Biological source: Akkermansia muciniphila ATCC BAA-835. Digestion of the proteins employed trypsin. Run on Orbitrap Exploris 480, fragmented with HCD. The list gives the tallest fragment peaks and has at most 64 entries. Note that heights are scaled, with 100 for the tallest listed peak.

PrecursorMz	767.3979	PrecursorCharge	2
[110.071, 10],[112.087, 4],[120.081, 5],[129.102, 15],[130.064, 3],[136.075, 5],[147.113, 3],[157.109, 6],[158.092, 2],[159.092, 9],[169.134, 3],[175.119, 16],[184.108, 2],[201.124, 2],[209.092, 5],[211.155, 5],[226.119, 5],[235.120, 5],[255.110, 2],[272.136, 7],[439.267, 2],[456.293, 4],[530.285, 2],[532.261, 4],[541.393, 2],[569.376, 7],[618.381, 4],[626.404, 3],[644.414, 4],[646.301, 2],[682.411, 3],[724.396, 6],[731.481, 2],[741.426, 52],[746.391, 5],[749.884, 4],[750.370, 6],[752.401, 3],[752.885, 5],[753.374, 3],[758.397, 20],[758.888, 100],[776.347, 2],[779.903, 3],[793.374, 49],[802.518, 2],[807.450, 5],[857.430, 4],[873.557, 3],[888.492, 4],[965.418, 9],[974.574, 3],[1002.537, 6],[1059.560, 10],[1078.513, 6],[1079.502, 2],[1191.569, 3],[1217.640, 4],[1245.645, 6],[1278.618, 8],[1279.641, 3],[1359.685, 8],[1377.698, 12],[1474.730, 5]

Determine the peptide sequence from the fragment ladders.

A precursor at m/z 767.3979 with charge 2+ means a neutral mass of 1532.781 Da.

The y series goes from the C-terminus, and its starting value is water plus a proton (19.018):
y1 175.119: +156.101 = R
y(n) 532.261: +357.142 = a gap (residues unknown)
y(n) 646.301: +114.040 = N
y(n) 793.374: +147.073 = F
y(n) 965.418: +172.044 = a gap, perhaps D + G
y(n) 1078.513: +113.095 = L/I
y(n) 1278.618: +200.105 = a gap, perhaps L/I + S, or T + V
y(n) 1377.698: +99.080 = V
Difference between MH+ and the last y ion: 156.09 = R

b ladder from the N-terminus, baseline proton = 1.007:
b(n) 456.293: +455.286 = a gap (residues unknown)
b(n) 569.376: +113.083 = L/I
b(n) 626.404: +57.028 = G
b(n) 741.426: +115.022 = D
b(n) 888.492: +147.066 = F
b(n) 1002.537: +114.045 = N
b(n) 1059.560: +57.023 = G
b(n) 1245.645: +186.085 = W
b(n) 1359.685: +114.040 = N
From the last b ion to the whole peptide (MH+ - H2O): 156.09 = R

So far the sequence reads RV[gap 200.105]LGDFNGWNR, with masses in place of the unread parts. L stands for leucine or isoleucine, which have the same mass.

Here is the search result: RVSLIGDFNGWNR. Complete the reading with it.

The gap of 200.105 is SL, calculated 200.116.
Total: 1532.785 Da calculated, 1532.781 Da from the precursor.

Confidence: firm
Annotation:
175.119	y1
532.261	y4
646.301	y5
793.374	y6
965.418	y8
1078.513	y9
1191.569	y10
1278.618	y11
1377.698	y12
456.293	b4
569.376	b5
626.404	b6
741.426	b7
888.492	b8
1002.537	b9
1059.560	b10
530.285	b10++
1245.645	b11
1359.685	b12
157.109	y1-H2O
158.092	y1-NH3
272.136	y2-NH3
776.347	y6-NH3
439.267	b4-NH3
724.396	b7-NH3
1217.640	a11
758.397	precursor-H2O++
758.888	precursor-NH3++
201.124	SL internal
112.087	imm R-NH3
120.081	imm F
159.092	imm W